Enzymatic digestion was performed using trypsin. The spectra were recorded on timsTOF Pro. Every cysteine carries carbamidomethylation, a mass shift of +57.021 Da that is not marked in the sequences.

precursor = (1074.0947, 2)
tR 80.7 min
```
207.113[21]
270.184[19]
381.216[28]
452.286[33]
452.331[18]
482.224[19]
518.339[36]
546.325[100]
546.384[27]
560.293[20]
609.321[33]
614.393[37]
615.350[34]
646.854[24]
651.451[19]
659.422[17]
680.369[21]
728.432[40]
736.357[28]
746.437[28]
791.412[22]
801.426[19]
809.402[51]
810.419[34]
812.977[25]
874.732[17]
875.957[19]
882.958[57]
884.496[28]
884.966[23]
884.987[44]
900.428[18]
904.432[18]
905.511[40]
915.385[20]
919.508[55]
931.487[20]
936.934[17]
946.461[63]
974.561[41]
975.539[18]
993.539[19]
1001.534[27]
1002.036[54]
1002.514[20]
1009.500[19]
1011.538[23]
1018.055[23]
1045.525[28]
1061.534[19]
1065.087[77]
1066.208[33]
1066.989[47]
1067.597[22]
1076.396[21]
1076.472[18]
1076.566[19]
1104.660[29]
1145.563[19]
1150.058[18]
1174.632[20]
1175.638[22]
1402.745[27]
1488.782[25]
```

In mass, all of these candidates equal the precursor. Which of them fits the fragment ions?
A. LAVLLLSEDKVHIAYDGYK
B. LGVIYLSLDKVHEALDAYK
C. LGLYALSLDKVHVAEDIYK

LGVIYLSLDKVHEALDAYK, labeled B.

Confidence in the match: almost certain, 99%
Annotated peaks: 270.184 (b3), 381.216 (y3), 546.325 (b5), 609.321 (y5), 659.422 (b6), 680.369 (y6), 728.432 (b7-H2O), 746.437 (b7), 801.426 (y14 2+), 809.402 (y7), 882.958 (y15 2+), 919.508 (b17 2+), 946.461 (y8), 974.561 (b9), 1045.525 (y9), 1065.087 (p-H2O 2+), 1488.782 (y13)